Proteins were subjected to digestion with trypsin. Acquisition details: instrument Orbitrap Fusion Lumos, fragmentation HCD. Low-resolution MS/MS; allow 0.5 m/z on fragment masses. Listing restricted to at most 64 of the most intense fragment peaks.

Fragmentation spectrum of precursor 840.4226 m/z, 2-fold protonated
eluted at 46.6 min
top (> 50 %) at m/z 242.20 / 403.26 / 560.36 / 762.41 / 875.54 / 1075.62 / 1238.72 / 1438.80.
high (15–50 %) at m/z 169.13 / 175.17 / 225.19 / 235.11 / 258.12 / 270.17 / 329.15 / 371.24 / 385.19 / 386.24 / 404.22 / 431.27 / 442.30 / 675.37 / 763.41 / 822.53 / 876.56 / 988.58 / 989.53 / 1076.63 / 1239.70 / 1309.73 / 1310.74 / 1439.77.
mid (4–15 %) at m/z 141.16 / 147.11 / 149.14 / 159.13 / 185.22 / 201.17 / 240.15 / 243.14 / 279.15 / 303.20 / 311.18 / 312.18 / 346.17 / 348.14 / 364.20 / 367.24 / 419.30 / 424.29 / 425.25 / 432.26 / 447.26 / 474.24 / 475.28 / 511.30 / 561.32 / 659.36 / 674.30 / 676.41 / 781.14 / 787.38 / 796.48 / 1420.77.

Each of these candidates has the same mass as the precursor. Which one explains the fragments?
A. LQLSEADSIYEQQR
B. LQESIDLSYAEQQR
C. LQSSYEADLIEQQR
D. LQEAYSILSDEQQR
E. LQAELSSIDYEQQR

D fits best.

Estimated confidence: near certain
Labelled peaks: 175.17 is y1 +R; 303.20 is y2 +Q; 431.27 is y3 +Q; 560.36 is y4 +E; 762.41 is y6 +SD; 875.54 is y7 +L; 988.58 is y8 +I; 1075.62 is y9 +S; 1238.72 is y10 +Y; 1309.73 is y11 +A; 1438.80 is y12 +E; 242.20 is b2 +LQ; 371.24 is b3 +E; 442.30 is b4 +A; 1420.77 is y12-H2O; 225.19 is b2-NH3; 424.29 is b4-H2O; 425.25 is b4-NH3; 674.30 is b6-H2O; 787.38 is b7-H2O; 675.37 is y5 or b6-NH3; 561.32 is y4 iso1; 763.41 is y6 iso1; 876.56 is y7 iso1; 989.53 is y8 iso1; 1076.63 is y9 iso1; 1239.70 is y10 iso1; 1310.74 is y11 iso1; 1439.77 is y12 iso1